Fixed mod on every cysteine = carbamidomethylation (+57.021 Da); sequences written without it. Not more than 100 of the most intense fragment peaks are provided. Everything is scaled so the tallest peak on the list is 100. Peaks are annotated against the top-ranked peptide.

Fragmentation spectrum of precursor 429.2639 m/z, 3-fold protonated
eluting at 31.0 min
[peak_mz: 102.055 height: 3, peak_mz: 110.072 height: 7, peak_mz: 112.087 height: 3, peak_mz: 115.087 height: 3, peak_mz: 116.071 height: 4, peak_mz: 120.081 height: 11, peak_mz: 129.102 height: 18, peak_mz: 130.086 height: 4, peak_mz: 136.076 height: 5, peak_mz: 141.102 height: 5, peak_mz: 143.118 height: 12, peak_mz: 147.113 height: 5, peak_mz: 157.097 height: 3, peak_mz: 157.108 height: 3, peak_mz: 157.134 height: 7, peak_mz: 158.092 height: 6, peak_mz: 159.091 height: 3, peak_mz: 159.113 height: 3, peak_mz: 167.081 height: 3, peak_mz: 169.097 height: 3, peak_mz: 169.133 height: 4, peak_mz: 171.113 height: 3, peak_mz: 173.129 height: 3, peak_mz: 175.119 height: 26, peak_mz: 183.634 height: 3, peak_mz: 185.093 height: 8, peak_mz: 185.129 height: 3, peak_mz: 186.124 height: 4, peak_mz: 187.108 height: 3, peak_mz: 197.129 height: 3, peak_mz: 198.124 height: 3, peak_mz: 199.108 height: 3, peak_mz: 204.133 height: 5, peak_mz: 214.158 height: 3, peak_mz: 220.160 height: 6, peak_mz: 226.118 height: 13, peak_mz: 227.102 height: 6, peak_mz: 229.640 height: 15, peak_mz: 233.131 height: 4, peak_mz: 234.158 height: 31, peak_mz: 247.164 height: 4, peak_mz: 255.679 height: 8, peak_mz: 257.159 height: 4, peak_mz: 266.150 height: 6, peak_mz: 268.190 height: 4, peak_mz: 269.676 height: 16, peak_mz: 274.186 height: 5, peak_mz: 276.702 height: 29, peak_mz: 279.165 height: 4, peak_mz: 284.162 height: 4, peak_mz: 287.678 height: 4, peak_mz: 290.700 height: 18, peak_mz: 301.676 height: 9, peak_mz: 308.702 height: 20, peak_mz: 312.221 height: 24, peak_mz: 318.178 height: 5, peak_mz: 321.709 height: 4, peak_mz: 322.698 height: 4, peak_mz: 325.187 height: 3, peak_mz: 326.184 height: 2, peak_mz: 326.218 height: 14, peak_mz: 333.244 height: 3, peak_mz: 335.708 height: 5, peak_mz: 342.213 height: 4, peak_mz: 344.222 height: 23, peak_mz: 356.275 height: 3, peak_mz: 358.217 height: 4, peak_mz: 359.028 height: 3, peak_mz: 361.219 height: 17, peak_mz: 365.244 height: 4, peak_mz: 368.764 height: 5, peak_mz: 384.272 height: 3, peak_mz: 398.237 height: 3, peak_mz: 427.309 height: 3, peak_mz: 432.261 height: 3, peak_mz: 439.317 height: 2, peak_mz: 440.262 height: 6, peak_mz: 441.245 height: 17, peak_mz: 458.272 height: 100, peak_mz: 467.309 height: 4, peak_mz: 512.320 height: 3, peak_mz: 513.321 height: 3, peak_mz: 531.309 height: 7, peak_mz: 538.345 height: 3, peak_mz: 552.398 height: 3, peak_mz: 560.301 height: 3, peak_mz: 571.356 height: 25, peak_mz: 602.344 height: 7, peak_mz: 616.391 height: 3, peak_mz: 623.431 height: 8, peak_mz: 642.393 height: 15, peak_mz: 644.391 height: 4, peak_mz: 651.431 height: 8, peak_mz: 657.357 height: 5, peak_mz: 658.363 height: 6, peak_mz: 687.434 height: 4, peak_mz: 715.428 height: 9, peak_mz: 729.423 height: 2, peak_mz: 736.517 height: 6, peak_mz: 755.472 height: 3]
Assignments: 175.119 = y(1) | 274.186 = y(2) | 361.219 = y(3) | 458.272 = y(4) | 229.640 = y(4)^2 | 571.356 = y(5) | 642.393 = y(6) | 755.472 = y(7) | 384.272 = b(3) | 531.309 = b(4) | 644.391 = b(5) | 322.698 = b(5)^2 | 715.428 = b(6) | 358.217 = b(6)^2 | 157.108 = y(1)-H2O | 158.092 = y(1)-NH3 | 257.159 = y(2)-NH3 | 440.262 = y(4)-H2O | 441.245 = y(4)-NH3 | 183.634 = b(3)-H2O^2 | 467.309 = b(4)-CH4SO | 651.431 = b(6)-CH4SO | 356.275 = a(3) | 616.391 = a(5) | 687.434 = a(6) | 266.150 = internal PSV-H2O | 284.162 = internal PSV | 112.087 = Imm-R-NH3
Top hit: RKVM[+15.9949]LALPSVR [secure, 99%]
Mods: oxidation on M4; Chemical formula: C56H104N18O14S; Precursor error: -0.1 ppm; Share of listed intensity explained: 40%; From protein: Protein phosphatase 1 regulatory subunit 7 (PPP1R7, Q15435); Organism: Homo sapiens; Observed mass: 1284.770 Da; Order not shown by the fragments: R1-V3

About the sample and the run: Species: Homo sapiens. Conditions of this sample: material: primary fibroblasts; treatment: untreated control; extract: cytoplasmic fraction; method: LC-MS/MS data-dependent, Q Exactive, label-free. Proteins were cut into peptides with trypsin. Frag. method: HCD.